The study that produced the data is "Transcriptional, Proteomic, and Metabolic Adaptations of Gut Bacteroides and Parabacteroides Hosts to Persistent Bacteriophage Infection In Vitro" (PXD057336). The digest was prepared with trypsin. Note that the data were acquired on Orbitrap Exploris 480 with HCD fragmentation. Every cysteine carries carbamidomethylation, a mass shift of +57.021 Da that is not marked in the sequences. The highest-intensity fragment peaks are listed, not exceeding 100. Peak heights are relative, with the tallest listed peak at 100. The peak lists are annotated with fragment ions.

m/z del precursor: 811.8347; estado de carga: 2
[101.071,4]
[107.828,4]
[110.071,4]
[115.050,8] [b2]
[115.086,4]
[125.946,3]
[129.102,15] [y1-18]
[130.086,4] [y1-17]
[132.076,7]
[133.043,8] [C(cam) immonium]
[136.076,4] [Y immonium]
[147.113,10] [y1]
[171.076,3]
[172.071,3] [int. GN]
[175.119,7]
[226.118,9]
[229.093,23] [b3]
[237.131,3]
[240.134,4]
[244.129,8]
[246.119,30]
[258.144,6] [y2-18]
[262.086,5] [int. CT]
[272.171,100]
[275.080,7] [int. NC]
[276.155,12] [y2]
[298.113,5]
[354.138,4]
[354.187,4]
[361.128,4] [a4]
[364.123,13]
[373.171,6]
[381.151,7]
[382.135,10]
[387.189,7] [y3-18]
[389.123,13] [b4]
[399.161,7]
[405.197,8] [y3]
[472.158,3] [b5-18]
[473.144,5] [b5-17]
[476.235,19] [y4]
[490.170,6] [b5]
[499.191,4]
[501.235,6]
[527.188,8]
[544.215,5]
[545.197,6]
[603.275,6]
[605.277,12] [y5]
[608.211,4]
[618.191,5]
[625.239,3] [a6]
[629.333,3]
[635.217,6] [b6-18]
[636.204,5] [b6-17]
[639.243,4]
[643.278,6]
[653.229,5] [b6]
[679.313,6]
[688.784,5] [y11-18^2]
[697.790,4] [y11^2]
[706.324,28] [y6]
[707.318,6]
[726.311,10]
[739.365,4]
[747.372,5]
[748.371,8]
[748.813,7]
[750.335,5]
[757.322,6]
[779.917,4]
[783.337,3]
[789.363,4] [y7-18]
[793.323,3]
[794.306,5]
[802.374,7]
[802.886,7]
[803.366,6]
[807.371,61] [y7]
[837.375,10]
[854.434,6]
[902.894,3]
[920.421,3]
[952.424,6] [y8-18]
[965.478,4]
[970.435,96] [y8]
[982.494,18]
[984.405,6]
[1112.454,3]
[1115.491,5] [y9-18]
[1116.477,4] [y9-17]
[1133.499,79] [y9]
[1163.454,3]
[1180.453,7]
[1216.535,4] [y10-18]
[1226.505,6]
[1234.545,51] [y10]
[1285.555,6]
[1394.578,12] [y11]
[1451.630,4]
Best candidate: GGNCTYYTTEAEEK
P(correct): 0.99
Modified residues: only the fixed ones
Monoisotopic mass: 1621.6566 Da
Intensity explained: 54%
Cleavages seen: 12 of 13
Protein: Glutamate racemase (murI, A0A6N2X789)
Location: 246-259
Observed mass: 1621.655 Da
Order not shown by the fragments: none
Probable co-eluting peptide: SGVEQKPQQPQNQM[Oxidation]SFSEDPR, charge 3, m/z 811.71; its peaks: 175.119 (y1), 244.129 (b3), 272.171 (y2), 373.171 (b4), 603.275 (y5), 750.335 (y6), 837.375 (y7), 854.434 (b8), 982.494 (b9), 984.405 (y8), 1226.505 (y10)